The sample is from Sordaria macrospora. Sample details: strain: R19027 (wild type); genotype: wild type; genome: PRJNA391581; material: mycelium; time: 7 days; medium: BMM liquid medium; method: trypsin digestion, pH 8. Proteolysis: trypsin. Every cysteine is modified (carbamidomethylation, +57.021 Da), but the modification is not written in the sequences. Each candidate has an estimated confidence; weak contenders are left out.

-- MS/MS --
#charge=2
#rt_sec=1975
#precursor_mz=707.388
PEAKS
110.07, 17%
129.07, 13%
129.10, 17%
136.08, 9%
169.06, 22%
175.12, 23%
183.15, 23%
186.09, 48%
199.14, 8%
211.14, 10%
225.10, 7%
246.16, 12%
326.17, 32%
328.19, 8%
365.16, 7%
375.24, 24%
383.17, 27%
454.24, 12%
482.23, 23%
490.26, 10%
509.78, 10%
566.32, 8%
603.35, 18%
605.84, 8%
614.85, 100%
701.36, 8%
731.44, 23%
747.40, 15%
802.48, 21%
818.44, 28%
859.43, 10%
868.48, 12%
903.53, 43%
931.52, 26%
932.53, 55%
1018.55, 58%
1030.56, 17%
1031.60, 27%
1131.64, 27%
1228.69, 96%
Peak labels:
175.12,y1 +R
375.24,y3 +SI
490.26,y4 +D
603.35,y5 +I
731.44,y6 +K
802.48,y7 +A
903.53,y8 +T
1018.55,y9 +D
509.78,y9++
1131.64,y10 +L
566.32,y10++
1228.69,y11 +P
614.85,y11++
186.09,b2 +GQ
605.84,y11-H2O++
169.06,b2-NH3
183.15,internal PL-CO
211.14,internal PL
326.17,internal PLD
Candidate: GQPLDTAKIDSIR
Confidence: secure, 99%
Modified residues: none; Formula: C60H104N18O21; Calculated mass: 1412.7623 Da; Explained intensity: 63%; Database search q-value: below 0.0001; Source protein: 5-oxoprolinase (SMACR_03136, A0A8S8ZXX1); Residues: 67-79; Residues the ladder does not order: G1-Q2, S11-I12
Probable second peptide in the scan: SASHVLATLSAEAR (2+, m/z 706.88): y2 246.16, b4 383.17, b5 482.23, y7 747.40, y8 818.44, y9 931.52